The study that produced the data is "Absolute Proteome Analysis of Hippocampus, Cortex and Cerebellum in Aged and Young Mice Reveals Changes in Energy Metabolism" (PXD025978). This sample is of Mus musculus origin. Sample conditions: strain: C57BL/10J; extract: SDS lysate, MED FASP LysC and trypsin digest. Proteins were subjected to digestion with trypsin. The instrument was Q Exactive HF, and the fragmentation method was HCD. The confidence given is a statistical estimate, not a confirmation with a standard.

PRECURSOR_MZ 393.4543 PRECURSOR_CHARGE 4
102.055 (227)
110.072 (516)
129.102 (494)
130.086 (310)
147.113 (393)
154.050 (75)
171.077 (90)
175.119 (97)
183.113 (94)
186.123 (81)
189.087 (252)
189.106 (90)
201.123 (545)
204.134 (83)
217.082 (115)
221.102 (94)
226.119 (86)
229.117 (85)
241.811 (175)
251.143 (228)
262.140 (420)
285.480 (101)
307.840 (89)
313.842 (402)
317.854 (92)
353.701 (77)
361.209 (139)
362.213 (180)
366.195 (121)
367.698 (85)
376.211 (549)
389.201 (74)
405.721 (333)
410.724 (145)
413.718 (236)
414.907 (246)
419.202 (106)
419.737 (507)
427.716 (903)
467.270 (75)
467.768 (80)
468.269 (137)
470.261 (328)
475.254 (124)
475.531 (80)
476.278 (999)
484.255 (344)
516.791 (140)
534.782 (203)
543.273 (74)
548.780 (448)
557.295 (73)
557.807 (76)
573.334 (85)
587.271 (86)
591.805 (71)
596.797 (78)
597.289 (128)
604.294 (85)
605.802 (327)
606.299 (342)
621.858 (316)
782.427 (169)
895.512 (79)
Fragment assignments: y1 147.113, y2 262.140, y3 361.209, y4 475.254, y5 604.294, b4^2 251.143, b6^2 376.211, b7^2 427.716, b7^3 285.480, b8^2 484.255, b9^2 548.780, b10^2 605.802, y1-18 129.102, y1-17 130.086, y5-17 587.271, b6-17^2 367.698, b7-17^2 419.202, b10-18^2 596.797, b10-17^2 597.289, parent-17^4 389.201, imm. E 102.055, imm. H 110.072, b10^2 M+1 606.299
Best candidate: GRMRIHCLENVDK (secure, 99%)
Modified residues: none
Calculated monoisotopic mass: 1569.7868 Da
Precursor mass error: +0.8 ppm
Bond coverage: 8 of 12